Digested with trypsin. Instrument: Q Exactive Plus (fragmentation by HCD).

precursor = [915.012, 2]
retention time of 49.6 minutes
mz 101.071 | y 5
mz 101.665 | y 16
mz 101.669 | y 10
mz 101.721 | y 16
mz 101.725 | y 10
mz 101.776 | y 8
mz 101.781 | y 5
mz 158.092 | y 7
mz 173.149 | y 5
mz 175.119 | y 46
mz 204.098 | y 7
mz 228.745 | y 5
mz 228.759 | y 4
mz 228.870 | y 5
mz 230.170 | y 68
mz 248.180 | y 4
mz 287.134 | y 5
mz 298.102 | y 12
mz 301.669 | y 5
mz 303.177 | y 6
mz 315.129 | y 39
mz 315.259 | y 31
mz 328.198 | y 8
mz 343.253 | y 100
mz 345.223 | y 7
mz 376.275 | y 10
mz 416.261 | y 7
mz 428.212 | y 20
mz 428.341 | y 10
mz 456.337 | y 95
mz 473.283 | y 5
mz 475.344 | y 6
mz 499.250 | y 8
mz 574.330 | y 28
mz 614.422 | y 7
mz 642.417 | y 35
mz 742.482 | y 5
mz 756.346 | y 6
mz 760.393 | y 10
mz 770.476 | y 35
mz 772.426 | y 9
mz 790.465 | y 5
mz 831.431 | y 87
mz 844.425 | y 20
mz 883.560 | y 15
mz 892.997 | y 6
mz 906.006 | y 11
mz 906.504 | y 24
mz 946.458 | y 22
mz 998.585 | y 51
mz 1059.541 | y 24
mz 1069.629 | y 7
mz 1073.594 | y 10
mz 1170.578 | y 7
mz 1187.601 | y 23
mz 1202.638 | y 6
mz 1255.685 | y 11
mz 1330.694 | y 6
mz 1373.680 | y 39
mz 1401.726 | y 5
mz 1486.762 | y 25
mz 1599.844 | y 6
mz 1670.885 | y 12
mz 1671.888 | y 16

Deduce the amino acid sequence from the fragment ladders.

Precursor m/z 915.012, charge 2+, neutral mass 1828.009 Da.

y ions: C-terminus first, starting mass water plus a proton (19.018):
y1 175.119: +156.101 = R
y3 345.223: +170.104 = a gap that may be A + V, or G + L/I (this step gives no order)
y4 473.283: +128.060 = Q
y5 574.330: +101.047 = T
y(n) 760.393: +186.063 = a gap that may be W, or A + D, or E + G (this step gives no order)
y(n) 831.431: +71.038 = A
y(n) 946.458: +115.027 = D
y(n) 1059.541: +113.083 = L/I
y(n) 1187.601: +128.060 = Q
y(n) 1373.680: +186.079 = W
y(n) 1486.762: +113.082 = L/I
Delta mass, final y ion to intact peptide (MH+): 342.25 = L/I with the terminal +229.16

Starting from a proton (1.007), the b series reads from the N-terminus:
b1 343.253: +342.246 = L/I with the terminal +229.16
b2 456.337: +113.084 = L/I
b3 642.417: +186.080 = W
b4 770.476: +128.059 = Q
b5 883.560: +113.084 = L/I
b6 998.585: +115.025 = D
b7 1069.629: +71.044 = A
b9 1255.685: +186.056 = a gap that may be A + D, or E + G (this step gives no order)

Combined: (tmt)-LLWQLDA{186.056}TQ{170.104}R. These steps give only the mass of each gap. Read L as L or I.

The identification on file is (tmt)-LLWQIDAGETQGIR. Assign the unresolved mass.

GE accounts for the 186.056 gap (calc. 186.064).
GI accounts for the 170.104 gap (calc. 170.106).
The whole peptide comes to 1828.005 Da, against 1828.009 measured.

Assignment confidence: high, 99%
Ion assignments: 101.071 (immonium Q); 158.092 (y1-17); 175.119 (y1); 230.170 (intact tag); 287.134 (int(TQG)); 315.259 (a1); 328.198 (y3-17); 343.253 (b1); 345.223 (y3); 428.212 (int(QIDA)); 428.341 (a2); 456.337 (b2); 473.283 (y4); 574.330 (y5); 614.422 (a3); 642.417 (b3); 742.482 (a4); 760.393 (y7); 770.476 (b4); 831.431 (y8); 883.560 (b5); 906.006 (parent-18(2+)); 946.458 (y9); 998.585 (b6); 1059.541 (y10); 1069.629 (b7); 1170.578 (y11-17); 1187.601 (y11); 1255.685 (b9); 1373.680 (y12); 1486.762 (y13)